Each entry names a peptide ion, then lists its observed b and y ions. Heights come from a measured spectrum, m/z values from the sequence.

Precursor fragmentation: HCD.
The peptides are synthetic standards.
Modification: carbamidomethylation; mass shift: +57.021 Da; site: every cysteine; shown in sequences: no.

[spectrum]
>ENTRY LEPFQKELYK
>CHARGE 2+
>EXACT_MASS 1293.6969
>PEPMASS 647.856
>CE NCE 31
        mass       Height   annotation
     147.113           13           y1
     243.134           18           b2
     310.176            8           y2
     423.260            3           y3
     478.266            7         y7^2
     526.792          100         y8^2
     552.303            2           y4
     615.314            1           b5
     680.398            7           y5
     743.409           11           b6
     808.456           11           y6
     872.451            1           b7
     955.525           12           y7
     985.535            2           b8
    1052.578           30           y8

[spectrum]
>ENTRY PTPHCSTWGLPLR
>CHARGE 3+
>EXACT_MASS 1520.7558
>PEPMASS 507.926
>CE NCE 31
        mass       Height   annotation
     175.119           25           y1
     193.132           12         y3^2
     199.108           22           b2
     288.203            9           y2
     297.129            7         b5^2
     340.645            9         b6^2
     385.256           76           y3
     391.169           10         b7^2
     433.219            5           b4
     484.208            5         b8^2
     498.340           11           y4
     512.719            4         b9^2
     545.279            5         y9^2
     555.361          100           y5
     613.809           24        y10^2
     662.335           28        y11^2
     712.859            5        y12^2
     741.441           38           y6
     781.330           11           b7
     842.488           10           y7
     929.520            8           y8
    1024.431            7           b9
    1089.551           10           y9

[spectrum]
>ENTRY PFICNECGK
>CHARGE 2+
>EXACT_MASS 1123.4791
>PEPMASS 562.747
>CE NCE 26
        mass       Height   annotation
     147.113            3           y1
     204.134            8           y2
     245.128           68           b2
     358.213           14           b3
     364.165           12           y3
     384.144            1         y6^2
     440.686            4         y7^2
     493.208            5           y4
     514.220            7         y8^2
     518.243            5           b4
     607.250           14           y5
     632.286            1           b5
     761.329            3           b6
     767.281           63           y6
     880.365          100           y7
     921.359            2           b7
     978.381            1           b8
    1027.434           43           y8

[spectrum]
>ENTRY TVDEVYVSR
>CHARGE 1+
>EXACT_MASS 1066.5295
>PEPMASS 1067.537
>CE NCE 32
        mass       Height   annotation
     175.119           28           y1
     201.123            5           b2
     262.151            7           y2
     316.150            7           b3
     361.219            6           y3
     445.193           30           b4
     524.283            9           y4
     544.261           22           b5
     623.351           31           y5
     707.325           13           b6
     752.394          100           y6
     806.393            4           b7

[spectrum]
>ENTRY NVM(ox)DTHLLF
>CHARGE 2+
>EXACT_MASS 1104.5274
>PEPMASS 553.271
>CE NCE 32
        mass       Height   annotation
     166.086          100           y1
     214.119           67           b2
     279.170           45           y2
     357.647           29         b6^2
     361.154           11           b3
     414.189           10         b7^2
     496.250            4         y8^2
     529.313           14           y4
     577.229            5           b5
     714.288           50           b6
     745.388           16           y6
     827.372           34           b7
     892.423           87           y7

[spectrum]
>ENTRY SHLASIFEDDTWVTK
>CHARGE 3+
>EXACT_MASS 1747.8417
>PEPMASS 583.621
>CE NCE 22
        mass       Height   annotation
     147.113           10           y1
     225.098            8           b2
     248.160           25           y2
     347.229           13           y3
     378.706           10         b7^2
     443.227            7         b8^2
     496.251           24           b5
     497.230           11         y8^2
     533.308           11           y4
     570.764           49         y9^2
     609.336           80           b6
     634.356           25           y5
     749.383           42           y6
     756.404           67           b7
     864.410          100           y7
     993.452           77           y8
    1140.521           12           y9

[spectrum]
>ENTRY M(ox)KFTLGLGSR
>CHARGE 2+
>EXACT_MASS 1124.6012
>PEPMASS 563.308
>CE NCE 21
        mass       Height   annotation
     175.119            2           y1
     262.151            2           y2
     276.138           62           b2
     319.172           11           y3
     319.173           11         b5^2
     423.206           34           b3
     432.257            4           y4
     489.278           36           y5
     489.790            2         y9^2
     524.254           10           b4
     602.362           15           y6
     637.338           16           b5
     694.359            2           b6
     703.410           60           y7
     807.443            7           b7
     850.478          100           y8
     978.573            5           y9